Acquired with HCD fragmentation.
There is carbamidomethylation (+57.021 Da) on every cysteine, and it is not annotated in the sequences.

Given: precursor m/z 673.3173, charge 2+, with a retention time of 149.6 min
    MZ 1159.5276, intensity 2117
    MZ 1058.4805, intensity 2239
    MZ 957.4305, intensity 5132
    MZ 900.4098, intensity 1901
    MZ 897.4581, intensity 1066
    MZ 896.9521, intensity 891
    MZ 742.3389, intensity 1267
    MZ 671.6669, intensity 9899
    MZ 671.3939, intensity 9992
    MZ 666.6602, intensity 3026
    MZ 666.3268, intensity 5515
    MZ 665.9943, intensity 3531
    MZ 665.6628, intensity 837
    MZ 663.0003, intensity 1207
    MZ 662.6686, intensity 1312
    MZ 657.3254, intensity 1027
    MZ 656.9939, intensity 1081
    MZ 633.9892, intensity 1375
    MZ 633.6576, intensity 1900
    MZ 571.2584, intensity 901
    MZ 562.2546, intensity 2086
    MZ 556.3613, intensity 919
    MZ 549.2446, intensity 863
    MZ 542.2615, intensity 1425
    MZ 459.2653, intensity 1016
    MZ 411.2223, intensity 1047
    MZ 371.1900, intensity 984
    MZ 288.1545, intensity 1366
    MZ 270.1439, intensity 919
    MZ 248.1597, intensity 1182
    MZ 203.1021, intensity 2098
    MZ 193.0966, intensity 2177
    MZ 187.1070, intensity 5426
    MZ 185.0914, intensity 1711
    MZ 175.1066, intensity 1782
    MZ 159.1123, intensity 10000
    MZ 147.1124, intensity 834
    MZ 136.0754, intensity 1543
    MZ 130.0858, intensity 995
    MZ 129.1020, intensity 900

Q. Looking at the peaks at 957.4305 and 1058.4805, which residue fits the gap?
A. The peaks are 101.0500 apart, matching threonine (T) with residue mass 101.0477.

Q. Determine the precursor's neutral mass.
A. In daltons, 1344.620, from (m/z − 1.00728) × 2.

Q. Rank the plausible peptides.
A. SVTTGGTAEMYTK [99%]

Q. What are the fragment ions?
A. 129.1020 is y1-H2O; 130.0858 is y1-NH3; 136.0754 is Y immonium; 147.1124 is y1; 159.1123 is a2; 175.1066 is int TT-CO; 185.0914 is int TT-H2O; 187.1070 is b2; 203.1021 is int TT; 248.1597 is y2; 270.1439 is b3-H2O; 288.1545 is b3; 371.1900 is b4-H2O; 411.2223 is y3; 542.2615 is y4; 571.2584 is y11-H2O++; 742.3389 is y6; 900.4098 is y8; 957.4305 is y9; 1058.4805 is y10; 1159.5276 is y11

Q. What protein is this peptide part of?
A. Ribosyldihydronicotinamide dehydrogenase [quinone] (NQO2, P16083), residues 146 to 158.